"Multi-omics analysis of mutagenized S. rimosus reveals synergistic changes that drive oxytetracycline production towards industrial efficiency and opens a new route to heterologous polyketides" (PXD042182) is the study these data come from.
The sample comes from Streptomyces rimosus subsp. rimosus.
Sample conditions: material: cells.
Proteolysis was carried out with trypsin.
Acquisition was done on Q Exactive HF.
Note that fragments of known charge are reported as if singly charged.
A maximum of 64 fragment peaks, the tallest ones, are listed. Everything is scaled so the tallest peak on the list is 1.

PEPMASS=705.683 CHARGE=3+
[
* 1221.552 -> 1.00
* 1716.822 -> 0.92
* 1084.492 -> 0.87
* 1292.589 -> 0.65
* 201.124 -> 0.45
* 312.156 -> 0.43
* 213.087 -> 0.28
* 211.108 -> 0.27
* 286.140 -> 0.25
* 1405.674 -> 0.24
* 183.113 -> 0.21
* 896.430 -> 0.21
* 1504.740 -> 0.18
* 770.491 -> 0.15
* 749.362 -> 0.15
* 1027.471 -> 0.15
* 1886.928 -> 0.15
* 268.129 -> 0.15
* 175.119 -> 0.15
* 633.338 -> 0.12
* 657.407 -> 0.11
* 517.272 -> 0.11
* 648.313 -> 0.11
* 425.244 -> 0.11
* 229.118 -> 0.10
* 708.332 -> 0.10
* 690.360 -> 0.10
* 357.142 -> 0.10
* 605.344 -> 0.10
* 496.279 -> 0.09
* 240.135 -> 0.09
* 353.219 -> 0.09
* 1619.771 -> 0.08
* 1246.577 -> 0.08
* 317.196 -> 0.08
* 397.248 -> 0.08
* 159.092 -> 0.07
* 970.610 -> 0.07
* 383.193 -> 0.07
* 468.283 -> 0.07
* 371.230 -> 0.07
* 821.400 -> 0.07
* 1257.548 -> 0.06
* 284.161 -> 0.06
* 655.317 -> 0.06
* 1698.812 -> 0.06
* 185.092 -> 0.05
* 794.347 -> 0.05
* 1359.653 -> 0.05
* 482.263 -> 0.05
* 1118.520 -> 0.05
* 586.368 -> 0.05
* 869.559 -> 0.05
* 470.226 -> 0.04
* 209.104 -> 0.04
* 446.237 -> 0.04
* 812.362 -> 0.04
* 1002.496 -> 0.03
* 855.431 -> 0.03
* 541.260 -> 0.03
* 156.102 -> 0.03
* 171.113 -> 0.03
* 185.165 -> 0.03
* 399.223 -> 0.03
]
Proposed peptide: EVGLPDVIAHGMFTMAEAAR (0.99)
Modifications: none; Chemical formula: C92H147N25O28S2; Monoisotopic mass: 2114.0289 Da; Share of listed intensity explained: 78%; Backbone bonds with an ion: 17 of 19; Observed mass: 2114.027 Da; Order not fixed by the main ion series: E1-V2
Peak assignments: 171.113 -> internal GL; 175.119 -> y1; 185.092 -> internal PD-CO; 201.124 -> a2; 209.104 -> internal AH; 211.108 -> b2-H2O; 213.087 -> internal PD; 229.118 -> b2; 268.129 -> b3-H2O; 286.140 -> b3; 312.156 -> internal PDV; 317.196 -> y3; 371.230 -> a4; 383.193 -> internal GLPD; 399.223 -> b4; 425.244 -> internal LPDV; 446.237 -> y4; 468.283 -> a5; 496.279 -> b5; 517.272 -> y5; 633.338 -> internal PDVIAH; 648.313 -> y6; 749.362 -> y7; 896.430 -> y8; 1027.471 -> y9; 1084.492 -> y10; 1221.552 -> y11; 1292.589 -> y12; 1405.674 -> y13; 1504.740 -> y14; 1619.771 -> y15; 1698.812 -> y16-H2O; 1716.822 -> y16; 1886.928 -> y18